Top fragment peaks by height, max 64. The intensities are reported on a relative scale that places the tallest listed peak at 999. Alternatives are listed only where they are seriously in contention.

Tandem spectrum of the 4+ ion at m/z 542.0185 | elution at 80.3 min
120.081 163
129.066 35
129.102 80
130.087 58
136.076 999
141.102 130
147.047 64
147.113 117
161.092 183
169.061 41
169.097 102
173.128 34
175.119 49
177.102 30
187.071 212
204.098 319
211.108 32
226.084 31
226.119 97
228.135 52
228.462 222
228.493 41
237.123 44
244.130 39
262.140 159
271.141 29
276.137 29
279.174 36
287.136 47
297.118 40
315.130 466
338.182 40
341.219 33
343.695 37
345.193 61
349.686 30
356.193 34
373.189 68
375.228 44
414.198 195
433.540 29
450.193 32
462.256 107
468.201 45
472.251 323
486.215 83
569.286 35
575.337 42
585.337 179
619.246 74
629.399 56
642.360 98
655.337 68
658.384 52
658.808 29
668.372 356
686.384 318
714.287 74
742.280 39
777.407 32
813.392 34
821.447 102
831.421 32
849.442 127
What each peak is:
120.08  b2-NH3++
129.07  int AG
129.10  y1-H2O
130.09  y1-NH3
136.08  immonium Y
141.10  int PA-CO
147.11  y1
169.10  int PA
226.12  int PAG
244.13  y2-H2O
262.14  y2
276.14  int AGF
343.70  b6++
373.19  int PAGF
375.23  y3
462.26  y4
472.25  b4
575.34  y5
585.34  b5
658.38  a6
658.81  y12++
668.37  b6-H2O
686.38  b6
813.39  y7
821.45  a7
849.44  b7
Peptide: VRTDITYPAGFMDVISIDK plus an aluminium ion in place of three protons (+23.958 Da), site not determined, 90%
Protein match: Small ribosomal subunit protein eS4, X isoform (RPS4X, P62701)
Residues: 76-94

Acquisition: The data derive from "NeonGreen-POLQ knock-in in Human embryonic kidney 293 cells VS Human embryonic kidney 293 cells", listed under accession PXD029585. The sample comes from Homo sapiens. Proteolysis: trypsin. Data were collected with HCD fragmentation on Orbitrap Exploris 480.